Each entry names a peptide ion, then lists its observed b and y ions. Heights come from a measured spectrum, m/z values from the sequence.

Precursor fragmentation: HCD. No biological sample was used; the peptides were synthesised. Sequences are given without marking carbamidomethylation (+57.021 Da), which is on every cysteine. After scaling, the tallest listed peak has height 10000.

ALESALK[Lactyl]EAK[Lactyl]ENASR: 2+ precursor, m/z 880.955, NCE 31
[175.119,2102] (y1)
[185.128,3987] (b2)
[262.151,1764] (y2)
[314.171,1220] (b3)
[333.188,752] (y3)
[401.203,1851] (b4)
[424.217,86] (y7++)
[447.231,2673] (y4)
[472.240,2607] (b5)
[493.264,224] (b9++)
[576.274,2227] (y5)
[585.324,809] (b6)
[588.796,476] (y9++)
[593.322,199] (b10++)
[645.338,410] (y10++)
[776.390,3564] (y6)
[785.440,739] (b7)
[847.427,5835] (y7)
[914.483,563] (b8)
[976.469,10000] (y8)
[985.520,765] (b9)
[1176.585,7622] (y9)
[1185.636,99] (b10)
[1289.670,4541] (y10)
[1360.707,1005] (y11)
[1447.739,1086] (y12)
[1499.759,25] (b13)
[1576.781,434] (y13)

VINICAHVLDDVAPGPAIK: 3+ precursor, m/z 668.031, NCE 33
[147.113,3252] (y1)
[213.160,3774] (b2)
[260.197,1412] (y2)
[291.684,1243] (y6++)
[327.203,2001] (b3)
[428.287,1652] (y4)
[485.308,945] (y5)
[582.361,10000] (y6)
[600.317,826] (b5)
[653.398,2615] (y7)
[752.466,1360] (y8)
[781.903,1818] (y15++)
[808.413,1605] (b7)
[838.445,1366] (y16++)
[867.493,1066] (y9)
[895.467,2981] (y17++)
[982.520,1830] (y10)
[1095.604,3301] (y11)
[1194.673,1650] (y12)
[1250.620,878] (b11)
[1331.732,1061] (y13)

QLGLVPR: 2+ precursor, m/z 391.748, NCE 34
[175.119,2542] (y1)
[242.150,151] (b2)
[271.176,181] (y5++)
[272.172,4688] (y2)
[371.240,3232] (y3)
[484.324,850] (y4)
[541.346,10000] (y5)
[654.430,1034] (y6)

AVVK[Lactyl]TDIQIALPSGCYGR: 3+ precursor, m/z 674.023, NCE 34
[171.113,2725] (b2)
[175.119,6328] (y1)
[232.140,589] (y2)
[270.181,1215] (b3)
[343.690,528] (b6++)
[395.204,588] (y3)
[400.232,1541] (b7++)
[464.261,1356] (b8++)
[470.297,2998] (b4)
[520.803,545] (b9++)
[571.345,881] (b5)
[612.256,717] (y5)
[686.372,5889] (b6)
[799.456,5493] (b7)
[927.515,10000] (b8)
[1040.599,1427] (b9)
[1111.636,539] (b10)

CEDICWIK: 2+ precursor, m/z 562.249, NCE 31
[147.113,10000] (y1)
[260.197,3018] (y2)
[290.081,3269] (b2)
[405.107,4756] (b3)
[446.276,2981] (y3)
[518.192,2170] (b4)
[606.307,4326] (y4)
[678.222,1278] (b5)
[719.391,3198] (y5)
[834.418,7729] (y6)
[864.302,160] (b6)
[963.460,2861] (y7)

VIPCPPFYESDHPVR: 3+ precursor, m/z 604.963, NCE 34
[175.119,4768] (y1)
[213.160,1578] (b2)
[254.653,450] (y4++)
[274.187,463] (y2)
[371.240,2135] (y3)
[501.736,693] (y8++)
[508.299,5034] (y4)
[575.270,536] (y9++)
[623.796,3584] (y10++)
[672.323,10000] (y11++)
[710.358,1533] (y6)
[839.401,1249] (y7)
[1002.464,2201] (y8)
[1149.532,1541] (y9)
[1246.585,1619] (y10)
[1343.638,1759] (y11)

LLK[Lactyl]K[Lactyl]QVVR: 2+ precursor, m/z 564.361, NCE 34
[175.119,2932] (y1)
[227.175,770] (b2)
[274.187,1035] (y2)
[314.207,570] (b4++)
[351.219,62] (y5++)
[373.256,862] (y3)
[427.292,1107] (b3)
[451.277,2213] (y6++)
[501.314,3093] (y4)
[507.819,893] (y7++)
[627.408,97] (b4)
[701.430,7446] (y5)
[901.547,10000] (y6)
[1014.631,1860] (y7)

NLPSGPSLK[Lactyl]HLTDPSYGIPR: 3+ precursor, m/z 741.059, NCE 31
[175.119,2986] (y1)
[228.134,3105] (b2)
[272.172,1613] (y2)
[303.174,251] (y5++)
[325.187,566] (b3)
[385.256,248] (y3)
[395.216,972] (y7++)
[412.219,194] (b4)
[442.277,628] (y4)
[483.766,134] (b9++)
[559.796,79] (y10++)
[605.341,619] (y5)
[628.325,652] (y11++)
[692.373,906] (y6)
[728.383,70] (y12++)
[784.925,338] (y13++)
[789.425,10000] (y7)
[828.441,183] (y14++)
[876.968,1967] (y15++)
[904.452,1187] (y8)
[905.478,3699] (y16++)
[948.994,1467] (y17++)
[966.525,199] (b9)
[997.521,8008] (y18++)
[1005.500,1901] (y9)
[1118.584,1638] (y10)
[1255.643,2012] (y11)
[1455.759,300] (y12)
[1568.843,240] (y13)

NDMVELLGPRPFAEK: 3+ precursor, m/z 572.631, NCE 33
[147.113,2676] (y1)
[230.077,6636] (b2)
[276.155,892] (y2)
[347.193,677] (y3)
[361.118,3120] (b3)
[422.737,243] (y7++)
[451.248,2305] (y8++)
[460.186,154] (b4)
[494.261,116] (y4)
[507.790,2605] (y9++)
[564.332,4067] (y10++)
[591.314,772] (y5)
[628.854,8853] (y11++)
[678.388,7930] (y12++)
[743.908,2727] (y13++)
[747.415,186] (y6)
[801.421,773] (y14++)
[844.468,2581] (y7)
[901.489,10000] (y8)
[1014.573,5269] (y9)
[1127.657,2468] (y10)
[1256.700,2078] (y11)
[1355.768,282] (y12)